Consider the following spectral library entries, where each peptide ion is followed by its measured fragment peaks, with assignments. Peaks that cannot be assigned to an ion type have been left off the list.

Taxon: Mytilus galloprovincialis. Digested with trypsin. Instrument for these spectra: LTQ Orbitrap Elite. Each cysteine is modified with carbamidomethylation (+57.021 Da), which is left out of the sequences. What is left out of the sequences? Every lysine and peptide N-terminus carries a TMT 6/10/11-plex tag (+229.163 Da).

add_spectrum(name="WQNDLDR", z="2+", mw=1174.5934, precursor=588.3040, peaks=[(230.17, 1.00, "tag ion"), (175.12, 0.99, "y1+"), (773.38, 0.51, "b4+"), (403.23, 0.46, "y3+"), (273.12, 0.45, "y2-NH3+"), (544.31, 0.25, "b2+"), (416.25, 0.19, "b1+"), (159.09, 0.14, "immonium W"), (760.36, 0.12, "y6+"), (358.14, 0.11, "internal QND"), (290.15, 0.10, "y2+"), (388.25, 0.10, "a1+"), (101.07, 0.10, "immonium Q"), (658.35, 0.09, "b3+"), (518.26, 0.08, "y4+"), (112.09, 0.08, "immonium R-NH3"), (632.30, 0.07, "y5+"), (756.35, 0.05, "b4-NH3+")])
Probability: 0.99